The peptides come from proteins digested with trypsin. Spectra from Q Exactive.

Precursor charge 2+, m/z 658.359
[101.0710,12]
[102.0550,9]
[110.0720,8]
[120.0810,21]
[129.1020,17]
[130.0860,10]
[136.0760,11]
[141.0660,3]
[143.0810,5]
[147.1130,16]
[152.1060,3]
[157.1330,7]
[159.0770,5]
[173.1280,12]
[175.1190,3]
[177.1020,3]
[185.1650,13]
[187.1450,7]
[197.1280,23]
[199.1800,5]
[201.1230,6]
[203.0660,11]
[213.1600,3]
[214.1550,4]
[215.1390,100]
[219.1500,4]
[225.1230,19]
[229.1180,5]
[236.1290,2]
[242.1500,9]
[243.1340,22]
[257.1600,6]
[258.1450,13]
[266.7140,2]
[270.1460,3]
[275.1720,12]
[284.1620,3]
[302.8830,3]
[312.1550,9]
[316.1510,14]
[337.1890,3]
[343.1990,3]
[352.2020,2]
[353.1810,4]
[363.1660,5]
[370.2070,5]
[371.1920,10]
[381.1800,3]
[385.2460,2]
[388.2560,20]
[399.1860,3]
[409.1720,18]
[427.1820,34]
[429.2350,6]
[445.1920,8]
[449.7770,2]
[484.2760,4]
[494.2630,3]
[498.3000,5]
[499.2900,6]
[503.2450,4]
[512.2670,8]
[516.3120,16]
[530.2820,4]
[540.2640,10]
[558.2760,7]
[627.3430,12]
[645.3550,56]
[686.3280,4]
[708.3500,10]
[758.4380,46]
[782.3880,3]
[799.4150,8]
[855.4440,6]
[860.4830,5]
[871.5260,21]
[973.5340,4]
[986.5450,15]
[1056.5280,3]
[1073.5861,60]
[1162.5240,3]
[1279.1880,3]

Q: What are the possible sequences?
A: ELSDLIEQLQK - high, 99%

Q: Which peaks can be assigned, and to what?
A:
a2 215.1390
y9 1073.5861
y5 645.3550
y6 758.4380
b4-H2O 427.1820
b2 243.1340
y7 871.5260
y3 388.2560
b2-H2O 225.1230
y1-H2O 129.1020
y1 147.1130
y4 516.3120
y8 986.5450
int LSD 316.1510
y2-NH3 258.1450
y2 275.1720
immonium Q 101.0710
int LS-CO 173.1280
y5-H2O 627.3430
int SD 203.0660
b5-H2O 540.2640
int IEQ 371.1920
y1-NH3 130.0860
int QL 242.1500
b3-H2O 312.1550
a1 102.0550
b4 445.1920
b5 558.2760
y4-NH3 499.2900
int LS 201.1230
y2-H2O 257.1600
int LSDL 429.2350
int QLQ 370.2070
int DL 229.1180
y4-H2O 498.3000
int IEQ-H2O 353.1810
int LIEQ 484.2760
int QL-CO 214.1550
a5 530.2820
b7-H2O 782.3880

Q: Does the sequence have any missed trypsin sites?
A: The peptide contains none.

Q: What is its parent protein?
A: Periplakin (Ppl, A6K4P2), residues 26 to 36.

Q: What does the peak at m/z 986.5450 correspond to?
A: m/z 986.5450 is due to y8, that is, the last 8 residues (DLIEQLQK), charge 1+.

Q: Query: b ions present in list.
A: b2, b4 and b5.